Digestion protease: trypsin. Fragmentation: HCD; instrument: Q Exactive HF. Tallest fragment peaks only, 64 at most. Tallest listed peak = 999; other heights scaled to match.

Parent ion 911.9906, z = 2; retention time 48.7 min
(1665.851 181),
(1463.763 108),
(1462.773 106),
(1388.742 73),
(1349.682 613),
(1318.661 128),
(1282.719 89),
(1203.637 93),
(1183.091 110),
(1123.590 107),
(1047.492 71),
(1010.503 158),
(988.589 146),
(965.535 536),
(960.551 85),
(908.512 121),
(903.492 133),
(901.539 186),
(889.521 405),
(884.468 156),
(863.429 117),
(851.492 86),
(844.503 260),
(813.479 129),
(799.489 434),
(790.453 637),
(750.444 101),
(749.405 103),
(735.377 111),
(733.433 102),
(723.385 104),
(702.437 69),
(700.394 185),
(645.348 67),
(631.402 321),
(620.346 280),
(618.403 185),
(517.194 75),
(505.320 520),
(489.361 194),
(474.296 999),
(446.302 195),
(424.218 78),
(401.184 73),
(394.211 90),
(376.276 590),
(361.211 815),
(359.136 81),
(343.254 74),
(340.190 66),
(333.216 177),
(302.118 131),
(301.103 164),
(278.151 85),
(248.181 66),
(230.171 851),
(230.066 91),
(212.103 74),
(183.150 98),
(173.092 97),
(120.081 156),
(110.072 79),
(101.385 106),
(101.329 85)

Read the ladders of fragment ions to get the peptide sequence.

The precursor appears at m/z 911.9906 with charge 2+; its neutral mass is 1821.967 Da.

The y series is read from the C-terminus and starts from water plus a proton (19.018):
y1 376.276: +357.258 = K(+229.16)
y2 505.320: +129.044 = E
y3 620.346: +115.026 = D
y4 735.377: +115.031 = D
y5 863.429: +128.052 = Q
y6 1010.503: +147.074 = F
y7 1123.590: +113.087 = L/I
y9 1349.682: +226.092 = a gap (could be E + P, in either order)
y10 1462.773: +113.091 = L/I
Mass difference, last y ion to MH+: 360.20 = M with the terminal +229.16

b ladder from the N-terminus, baseline proton = 1.007:
b1 361.211: +360.204 = M with the terminal +229.16
b2 474.296: +113.085 = L/I
b4 700.394: +226.098 = a gap (could be E + P, in either order)
b5 813.479: +113.085 = L/I
b6 960.551: +147.072 = F
b8 1203.637: +243.086 = a gap (could be D + Q, or E + N, or G + W, in either order)
b9 1318.661: +115.024 = D
MH+ - H2O - last b ion: 486.30 = a gap (could be E + K(+229.16), in either order)

That gives (tmt)-ML[226.098 Da]LFQDDEK(tmt); these steps do not settle the rest. I and L are not distinguished.

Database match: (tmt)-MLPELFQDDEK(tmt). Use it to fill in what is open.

226.098 Da is PE, whose residues add up to 226.095.
The whole peptide comes to 1821.959 Da, against 1821.967 measured.

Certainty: 99%
Identified fragments: y1 = 376.276; y2 = 505.320; y3 = 620.346; y4 = 735.377; y5 = 863.429; y6 = 1010.503; y7 = 1123.590; y9 = 1349.682; y10 = 1462.773; b1 = 361.211; b2 = 474.296; b4 = 700.394; b5 = 813.479; b6 = 960.551; b8 = 1203.637; b9 = 1318.661; a1 = 333.216; a2 = 446.302; int. LPE = 340.190; Imm-F = 120.081; tag ion = 230.171